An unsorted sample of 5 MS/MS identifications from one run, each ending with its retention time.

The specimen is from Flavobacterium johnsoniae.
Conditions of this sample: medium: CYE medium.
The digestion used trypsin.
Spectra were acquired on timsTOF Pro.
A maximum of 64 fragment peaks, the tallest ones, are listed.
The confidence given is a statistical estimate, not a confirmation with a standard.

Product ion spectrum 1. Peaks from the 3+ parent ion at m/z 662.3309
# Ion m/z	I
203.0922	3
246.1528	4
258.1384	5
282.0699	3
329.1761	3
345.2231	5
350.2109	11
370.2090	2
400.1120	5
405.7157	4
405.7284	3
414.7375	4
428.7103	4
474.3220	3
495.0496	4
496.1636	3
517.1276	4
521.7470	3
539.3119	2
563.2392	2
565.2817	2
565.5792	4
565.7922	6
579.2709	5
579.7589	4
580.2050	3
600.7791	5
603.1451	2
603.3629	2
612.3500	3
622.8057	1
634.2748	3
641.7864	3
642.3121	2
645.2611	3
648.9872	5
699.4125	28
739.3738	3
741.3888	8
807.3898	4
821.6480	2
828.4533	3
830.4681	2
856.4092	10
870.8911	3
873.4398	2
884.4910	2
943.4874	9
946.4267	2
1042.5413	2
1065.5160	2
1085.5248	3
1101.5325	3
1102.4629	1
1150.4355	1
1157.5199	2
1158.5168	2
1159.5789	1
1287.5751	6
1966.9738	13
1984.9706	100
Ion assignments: 246.1528 -> y2 +AR, 345.2231 -> y3 +V, 699.4125 -> y6 +PEK, 350.2109 -> y6^2, 828.4533 -> y7 +E, 414.7375 -> y7^2, 943.4874 -> y8 +D, 565.2817 -> y9^2 +W, 622.8057 -> y10^2 +D, 642.3121 -> b6, 741.3888 -> b7 +V, 856.4092 -> b8 +D, 428.7103 -> b8^2, 521.7470 -> b9^2 +W, 1157.5199 -> b10 +D, 579.2709 -> b10^2, 405.7284 -> y7-18^2, 1984.9706 -> precursor, 1158.5168 -> b10 iso1
Peptide candidates:
#1 TGRPETVDWDEPEKVAR (firm, 99%)
RT: 37.1 min

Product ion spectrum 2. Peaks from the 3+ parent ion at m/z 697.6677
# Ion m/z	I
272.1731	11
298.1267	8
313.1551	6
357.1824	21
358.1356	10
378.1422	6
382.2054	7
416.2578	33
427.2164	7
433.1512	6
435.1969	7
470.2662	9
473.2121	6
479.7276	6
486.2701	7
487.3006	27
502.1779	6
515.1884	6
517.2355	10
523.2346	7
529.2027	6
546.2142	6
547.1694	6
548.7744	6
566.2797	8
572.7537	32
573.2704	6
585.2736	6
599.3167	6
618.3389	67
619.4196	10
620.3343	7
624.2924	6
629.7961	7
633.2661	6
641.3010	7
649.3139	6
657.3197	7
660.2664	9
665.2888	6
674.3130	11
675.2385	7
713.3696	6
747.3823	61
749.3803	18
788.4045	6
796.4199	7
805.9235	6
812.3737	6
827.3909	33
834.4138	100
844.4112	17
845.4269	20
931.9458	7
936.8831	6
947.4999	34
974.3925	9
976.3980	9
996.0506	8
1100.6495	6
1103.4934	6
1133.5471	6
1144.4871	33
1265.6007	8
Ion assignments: 416.2578 -> y3 +QIR, 487.3006 -> y4 +A, 618.3389 -> y5 +M, 747.3823 -> y6 +E, 834.4138 -> y7 +S, 947.4999 -> y8 +L, 1133.5471 -> y10 +GE, 357.1824 -> b4, 470.2662 -> b5 +L, 827.3909 -> b8 +QND, 1144.4871 -> b11 +MGE, 624.2924 -> y11-17^2, 358.1356 -> int(QND)
Peptide candidates:
#1 AVADLQNDMGELSEMAQIR (firm, 99%)
RT: 76.1 min

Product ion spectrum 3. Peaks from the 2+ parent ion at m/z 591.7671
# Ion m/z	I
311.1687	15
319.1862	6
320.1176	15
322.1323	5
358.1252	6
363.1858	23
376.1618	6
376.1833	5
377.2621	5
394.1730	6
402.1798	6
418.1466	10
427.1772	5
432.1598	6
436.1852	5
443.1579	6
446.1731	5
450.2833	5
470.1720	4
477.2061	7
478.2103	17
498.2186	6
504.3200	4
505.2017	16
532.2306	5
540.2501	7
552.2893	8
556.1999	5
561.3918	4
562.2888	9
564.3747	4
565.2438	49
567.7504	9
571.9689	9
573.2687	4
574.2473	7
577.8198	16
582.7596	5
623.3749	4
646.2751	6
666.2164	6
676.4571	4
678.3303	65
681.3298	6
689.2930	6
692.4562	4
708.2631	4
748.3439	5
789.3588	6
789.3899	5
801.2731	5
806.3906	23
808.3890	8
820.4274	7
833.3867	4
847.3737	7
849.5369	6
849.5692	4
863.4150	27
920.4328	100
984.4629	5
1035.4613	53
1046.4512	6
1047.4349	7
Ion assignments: 363.1858 -> y3 +SEK, 478.2103 -> y4 +D, 565.2438 -> y5 +S, 678.3303 -> y6 +L, 806.3906 -> y7 +Q, 863.4150 -> y8 +G, 920.4328 -> y9 +G, 1035.4613 -> y10 +D, 505.2017 -> b5, 789.3588 -> y7-17, 477.2061 -> a5, 582.7596 -> precursor-18^2
Peptide candidates:
#1 FDGGQLSDSEK (firm, 99%)
RT: 19.2 min

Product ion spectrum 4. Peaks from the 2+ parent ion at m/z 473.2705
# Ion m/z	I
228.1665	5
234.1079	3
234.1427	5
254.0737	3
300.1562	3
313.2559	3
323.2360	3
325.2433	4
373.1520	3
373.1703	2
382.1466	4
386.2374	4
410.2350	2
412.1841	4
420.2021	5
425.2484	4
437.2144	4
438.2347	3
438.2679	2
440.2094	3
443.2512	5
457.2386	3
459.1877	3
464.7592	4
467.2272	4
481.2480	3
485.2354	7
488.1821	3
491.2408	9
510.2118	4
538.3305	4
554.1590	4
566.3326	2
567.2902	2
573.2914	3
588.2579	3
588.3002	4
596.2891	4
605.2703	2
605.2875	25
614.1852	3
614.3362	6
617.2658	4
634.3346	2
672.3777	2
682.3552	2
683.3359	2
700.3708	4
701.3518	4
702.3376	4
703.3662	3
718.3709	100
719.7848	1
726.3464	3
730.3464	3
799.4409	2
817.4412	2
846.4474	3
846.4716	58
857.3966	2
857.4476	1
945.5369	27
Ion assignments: 234.1427 -> y2 +SK, 420.2021 -> y4 +GE, 491.2408 -> y5 +A, 605.2875 -> y6 +N, 718.3709 -> y7 +L, 846.4716 -> y8 +K, 228.1665 -> b2 +VK, 799.4409 -> b8, 588.2579 -> y6-17, 700.3708 -> y7-18, 701.3518 -> y7-17, 323.2360 -> b3-18, 438.2679 -> b4-17, 566.3326 -> b6-17, 313.2559 -> a3, 464.7592 -> precursor-17^2, 945.5369 -> precursor
Peptide candidates:
#1 VKLNAGESK (firm, 99%)
RT: 6.1 min

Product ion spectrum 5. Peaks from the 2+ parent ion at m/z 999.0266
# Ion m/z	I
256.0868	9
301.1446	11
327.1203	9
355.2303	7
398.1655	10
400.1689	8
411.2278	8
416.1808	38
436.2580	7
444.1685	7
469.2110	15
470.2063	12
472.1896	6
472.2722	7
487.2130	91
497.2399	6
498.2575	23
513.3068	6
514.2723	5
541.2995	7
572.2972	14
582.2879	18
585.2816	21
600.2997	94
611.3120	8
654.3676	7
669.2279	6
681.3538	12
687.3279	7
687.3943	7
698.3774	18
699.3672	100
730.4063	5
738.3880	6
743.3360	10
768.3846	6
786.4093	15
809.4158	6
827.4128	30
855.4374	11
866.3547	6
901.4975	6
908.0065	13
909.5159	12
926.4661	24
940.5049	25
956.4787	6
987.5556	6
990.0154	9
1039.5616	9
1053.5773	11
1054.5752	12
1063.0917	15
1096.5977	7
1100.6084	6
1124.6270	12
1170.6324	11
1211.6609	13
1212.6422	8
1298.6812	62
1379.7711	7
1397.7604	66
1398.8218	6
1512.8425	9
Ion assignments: 411.2278 -> y3 +YTK, 498.2575 -> y4 +S, 585.2816 -> y5 +S, 698.3774 -> y6 +L, 827.4128 -> y7 +E, 940.5049 -> y8 +L, 1053.5773 -> y9 +L, 1124.6270 -> y10 +A, 1211.6609 -> y11 +S, 1298.6812 -> y12 +S, 1397.7604 -> y13 +V, 416.1808 -> b5, 487.2130 -> b6 +A, 600.2997 -> b7 +I, 699.3672 -> b8 +V, 786.4093 -> b9 +S, 1170.6324 -> b13, 809.4158 -> y7-18, 398.1655 -> b5-18, 469.2110 -> b6-18, 582.2879 -> b7-18, 681.3538 -> b8-18, 768.3846 -> b9-18, 855.4374 -> b10-18, 926.4661 -> b11-18, 1039.5616 -> b12-18, 990.0154 -> precursor-18^2, 1054.5752 -> y9 iso1
Peptide candidates:
#1 DASAAAIVSSALLELSSYTK (firm, 99%)
RT: 85.5 min